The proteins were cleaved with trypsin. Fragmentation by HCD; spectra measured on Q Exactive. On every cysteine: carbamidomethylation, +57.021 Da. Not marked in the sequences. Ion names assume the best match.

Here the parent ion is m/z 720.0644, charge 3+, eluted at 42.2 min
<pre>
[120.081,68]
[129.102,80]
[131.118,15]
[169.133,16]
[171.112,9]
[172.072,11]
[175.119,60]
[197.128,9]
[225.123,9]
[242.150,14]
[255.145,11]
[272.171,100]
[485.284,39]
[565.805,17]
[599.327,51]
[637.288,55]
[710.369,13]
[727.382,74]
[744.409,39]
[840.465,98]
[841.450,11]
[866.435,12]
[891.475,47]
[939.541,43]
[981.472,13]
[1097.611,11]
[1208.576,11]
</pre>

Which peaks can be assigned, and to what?
y1 +R 175.119
y2 +P 272.171
y5 +GGV 485.284
y6 +N 599.327
y7 +Q 727.382
y8 +L 840.465
y9 +V 939.541
y11 +SA 1097.611
b7 744.409
b8 +F 891.475
y2-NH3 255.145
y7-NH3 710.369
b11-H2O 2+ 565.805
internal-PV-CO 169.133
internal-VA 171.112
internal-NG 172.072
internal-PV 197.128
internal-LQ 242.150
Imm-F 120.081

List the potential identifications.
KFGQSPVFVASAVLQNGGVPR
Certainty: 0.99
Other candidates: nothing close